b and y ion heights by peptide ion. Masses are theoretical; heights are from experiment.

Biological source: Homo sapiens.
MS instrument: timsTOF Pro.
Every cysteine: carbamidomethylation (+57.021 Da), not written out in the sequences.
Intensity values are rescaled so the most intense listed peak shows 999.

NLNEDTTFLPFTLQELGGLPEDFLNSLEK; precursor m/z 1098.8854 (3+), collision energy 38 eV
228.134 544 b2
389.239 443 y3
471.220 515 b4
476.271 323 y4
586.247 568 b5
590.314 425 y5
596.298 999 y10^2
681.351 574 y12^2
687.294 245 b6
703.398 461 y6
709.862 682 y13^2
850.467 311 y7
894.954 646 y16^2
935.411 383 b8
965.494 455 y8
1048.495 539 b9
1124.081 461 y20^2
1191.589 467 y10
1304.673 467 y11
1304.681 311 y23^2
1418.716 586 y13

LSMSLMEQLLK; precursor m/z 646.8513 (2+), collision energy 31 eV
260.197 999 y2
373.281 227 y3
419.196 73 b4
501.340 503 y4
532.280 203 b5
630.382 284 y5
663.320 463 b6
761.423 650 y6
874.507 357 y7
961.539 552 y8
1092.579 585 y9
1179.611 284 y10

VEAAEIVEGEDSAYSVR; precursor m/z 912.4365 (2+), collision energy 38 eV
229.118 133 b2
274.187 78 y2
300.155 98 b3
361.219 300 y3
371.193 211 b4
500.235 430 b5
524.283 110 y4
595.320 315 y5
613.319 999 b6
682.352 142 y6
712.388 451 b7
797.379 74 y7
841.430 346 b8
898.452 241 b9
926.421 172 y8
983.443 420 y9
1027.494 181 b10
1112.485 202 y10
1142.521 114 b11
1211.554 342 y11
1229.553 21 b12
1300.590 60 b13
1324.638 152 y12
1453.681 34 y13
1463.654 29 b14
1524.718 19 y14
1550.686 24 b15
1595.755 22 y15

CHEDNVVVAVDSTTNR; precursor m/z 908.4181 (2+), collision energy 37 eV
298.097 999 b2
542.166 566 b4
656.209 610 b5
693.316 676 y6
755.278 213 b6
854.346 103 b7
953.415 287 b8
962.490 485 y9
1061.559 250 y10

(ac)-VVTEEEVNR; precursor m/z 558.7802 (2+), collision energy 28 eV
342.202 958 b3
471.245 255 b4
517.273 606 y4
600.288 503 b5
646.315 882 y5
775.358 999 y6
828.399 847 b7

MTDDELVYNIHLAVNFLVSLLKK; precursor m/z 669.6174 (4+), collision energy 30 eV
275.208 539 y2
344.242 450 y6^2
388.292 535 y3
400.784 455 y7^2
463.149 577 b4
474.318 333 y8^2
501.376 999 y4
531.340 370 y9^2
588.408 520 y5
592.192 338 b5
616.392 380 y11^2
672.934 464 y12^2
687.476 624 y6
705.276 211 b6
741.464 431 y13^2
758.361 380 b13^2
798.006 267 y14^2
800.560 478 y7
804.344 305 b7
807.895 544 b14^2
855.027 356 y15^2
864.917 338 b15^2
936.559 197 y16^2
938.451 431 b16^2
947.629 455 y8
986.093 750 y17^2
994.993 647 b17^2
1042.635 342 y18^2
1061.672 47 y9
1231.777 206 y11

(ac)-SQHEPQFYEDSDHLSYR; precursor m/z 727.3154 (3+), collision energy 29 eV
338.182 779 y2
375.164 999 b6^2
448.698 958 b7^2
642.778 854 y10^2
652.265 289 b10^2
716.312 785 y11^2
749.321 579 b6
893.389 758 y14^2
896.390 517 b7
1284.549 282 y10

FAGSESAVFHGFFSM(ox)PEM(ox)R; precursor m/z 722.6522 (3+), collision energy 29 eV
219.113 487 b2
276.134 487 b3
363.166 466 b4
451.197 548 y3
492.209 415 b5
548.250 210 y4
635.771 307 y10^2
749.346 625 b8
782.317 292 y6
794.358 384 y13^2
837.874 779 y14^2
902.395 297 y15^2
929.386 297 y7
945.911 389 y16^2
974.422 999 y17^2
1009.940 471 y18^2
1076.454 154 y8
1133.475 174 y9

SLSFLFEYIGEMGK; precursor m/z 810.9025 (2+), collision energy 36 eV
288.155 348 b3
335.175 533 y3
435.224 999 b4
464.217 383 y4
521.239 506 y5
548.308 304 b5
634.323 304 y6
695.376 251 b6
797.386 352 y7
926.429 317 y8
987.482 357 b8
1073.497 533 y9
1100.566 145 b9
1186.581 282 y10
1333.650 489 y11
1420.682 97 y12